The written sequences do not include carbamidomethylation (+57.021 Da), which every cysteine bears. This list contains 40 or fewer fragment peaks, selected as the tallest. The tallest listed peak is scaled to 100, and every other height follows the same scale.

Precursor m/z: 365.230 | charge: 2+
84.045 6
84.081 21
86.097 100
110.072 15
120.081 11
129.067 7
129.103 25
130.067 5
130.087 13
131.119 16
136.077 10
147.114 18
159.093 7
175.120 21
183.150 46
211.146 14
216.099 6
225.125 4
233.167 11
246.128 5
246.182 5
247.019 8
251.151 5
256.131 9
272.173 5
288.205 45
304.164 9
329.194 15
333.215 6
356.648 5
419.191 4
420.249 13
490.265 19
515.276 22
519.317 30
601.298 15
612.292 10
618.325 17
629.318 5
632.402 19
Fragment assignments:
y1 +K 147.114
y2 +V 246.182
y3 +S 333.215
y4 +S 420.249
y5 +V 519.317
y6 +I 632.402
b2 +PI 211.146
y1-H2O 129.103
y1-NH3 130.087
a2 183.150
Imm-K-NH3 84.081
Imm-L/I 86.097
Top hit: PIVSSVK - near certain, 99%
Formula: C33H60N8O10
Monoisotopic mass: 728.4432 Da
Explained intensity: 49%
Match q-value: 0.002
Source protein: Uncharacterized protein (101744109, A0A8R1WIC9)
Position in protein: 161-167
Species: Bombyx mori
Neutral mass: 728.445 Da
Cleavage: one end was not made by the enzyme

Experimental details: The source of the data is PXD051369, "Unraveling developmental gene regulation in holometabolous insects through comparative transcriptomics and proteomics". Taxonomy: Bombyx mori. Sample details: material: whole animal; time: egg, freshly laid (white); stage: egg. The proteins were cleaved with trypsin. Spectra were recorded on Orbitrap Exploris 480 using HCD fragmentation.